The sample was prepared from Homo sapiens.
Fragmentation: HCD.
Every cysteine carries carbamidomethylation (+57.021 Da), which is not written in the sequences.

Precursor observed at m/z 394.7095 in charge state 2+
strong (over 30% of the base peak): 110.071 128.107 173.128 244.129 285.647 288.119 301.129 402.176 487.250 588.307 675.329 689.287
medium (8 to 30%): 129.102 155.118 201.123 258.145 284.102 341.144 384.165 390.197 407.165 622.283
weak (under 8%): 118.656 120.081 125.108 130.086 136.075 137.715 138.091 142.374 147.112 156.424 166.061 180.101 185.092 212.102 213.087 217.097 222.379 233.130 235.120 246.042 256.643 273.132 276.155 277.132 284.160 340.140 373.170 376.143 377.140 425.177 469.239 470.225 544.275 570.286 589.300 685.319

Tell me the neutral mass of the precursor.
787.404 Da, i.e. (m/z − 1.00728) × 2.

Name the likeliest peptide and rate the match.
LSTPNEK [98%]

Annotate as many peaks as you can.
129.10 y1-18 | 130.09 y1-17 | 147.11 y1 | 173.13 a2 | 201.12 b2 | 212.10 int. PN | 244.13 y4^2 | 258.15 y2-18 | 276.16 y2 | 284.16 b3-18 | 285.65 y5-18^2 | 341.14 int. PNE | 373.17 y3-17 | 390.20 y3 | 469.24 y4-18 | 470.23 y4-17 | 487.25 y4 | 570.29 y5-18 | 675.33 y6

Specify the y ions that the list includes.
y1, y2, y3, y4 and y6.

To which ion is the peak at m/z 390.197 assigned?
That's y3 at m/z 390.197, in other words the last 3 residues (NEK), charge 1+.